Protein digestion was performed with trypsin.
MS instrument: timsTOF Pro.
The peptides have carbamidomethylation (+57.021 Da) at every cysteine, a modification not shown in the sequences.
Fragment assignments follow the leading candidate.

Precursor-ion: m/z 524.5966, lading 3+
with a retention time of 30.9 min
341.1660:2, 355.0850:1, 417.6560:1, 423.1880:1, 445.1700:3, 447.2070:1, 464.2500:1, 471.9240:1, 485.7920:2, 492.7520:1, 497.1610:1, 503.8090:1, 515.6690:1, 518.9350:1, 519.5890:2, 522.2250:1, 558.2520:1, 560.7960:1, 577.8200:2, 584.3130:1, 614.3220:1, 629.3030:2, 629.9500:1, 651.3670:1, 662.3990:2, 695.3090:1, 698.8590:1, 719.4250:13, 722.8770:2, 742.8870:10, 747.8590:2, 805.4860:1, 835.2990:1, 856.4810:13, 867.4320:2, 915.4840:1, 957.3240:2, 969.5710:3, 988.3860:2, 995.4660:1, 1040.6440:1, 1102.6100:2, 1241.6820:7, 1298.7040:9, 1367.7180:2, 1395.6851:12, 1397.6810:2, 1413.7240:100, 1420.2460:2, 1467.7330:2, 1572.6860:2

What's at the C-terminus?
That is arginine (R).

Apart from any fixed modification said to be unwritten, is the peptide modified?
Yes. Reportable: deamidation on N3.

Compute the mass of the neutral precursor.
1570.768 Da, where the mass equals 3 times (m/z − 1.00728).

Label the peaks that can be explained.
662.40 is y5, 719.43 is y6 +G, 856.48 is y7 +H, 969.57 is y8 +L, 577.82 is y10++ +NA, 1241.68 is y11 +S, 1298.70 is y12 +G, 1413.72 is y13 +N(+0.98), 742.89 is y14++ +A, 1397.68 is b14, 698.86 is y13-NH3++, 1467.73 is y14-NH3, 518.94 is p-NH3+++

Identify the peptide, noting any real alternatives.
SAN(+0.98)GSNALHGFLNLR
Posterior probability: 85%
Alternative assignments: -

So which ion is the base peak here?
The signal at m/z 1413.7240 is annotated y13: the last 13 residues (NGSNALHGFLNLR), charge 1+.

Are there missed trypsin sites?
Count: 0.